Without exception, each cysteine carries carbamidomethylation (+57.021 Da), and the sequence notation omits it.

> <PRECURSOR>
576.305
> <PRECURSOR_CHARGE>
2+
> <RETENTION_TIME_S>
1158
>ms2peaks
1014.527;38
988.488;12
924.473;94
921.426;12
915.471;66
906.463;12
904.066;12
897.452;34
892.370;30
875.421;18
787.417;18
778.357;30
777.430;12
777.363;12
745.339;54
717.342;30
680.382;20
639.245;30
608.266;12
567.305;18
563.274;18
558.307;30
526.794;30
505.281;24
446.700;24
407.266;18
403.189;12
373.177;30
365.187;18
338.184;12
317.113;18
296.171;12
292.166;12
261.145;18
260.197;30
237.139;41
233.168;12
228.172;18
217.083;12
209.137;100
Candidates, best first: {"HVQENHFIK": "high"}
Chemical formula: C52H78N16O14; Matched intensity: 49%; Backbone bonds with an ion: 5 of 8; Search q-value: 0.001
Fragment matches: 209.137 [a2], 237.139 [b2], 260.197 [y2], 365.187 [b3], 373.177 [b6^2+], 407.266 [y3], 446.700 [b7^2+], 567.305 [precursor-H2O^2+], 717.342 [a6], 745.339 [b6], 787.417 [y6], 897.452 [y7-H2O], 915.471 [y7], 1014.527 [y8]

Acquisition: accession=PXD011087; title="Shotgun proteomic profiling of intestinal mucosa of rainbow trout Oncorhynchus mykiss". Organism: Oncorhynchus mykiss. Sample details: material: posterior intestinal mucosa; treatment: Yersinia ruckeri biotype 1 (CSF007-82) bath exposure; time: 3 days post exposure; extract: FASP tryptic digest. The proteins had been digested by trypsin. The instrument was TripleTOF 5600.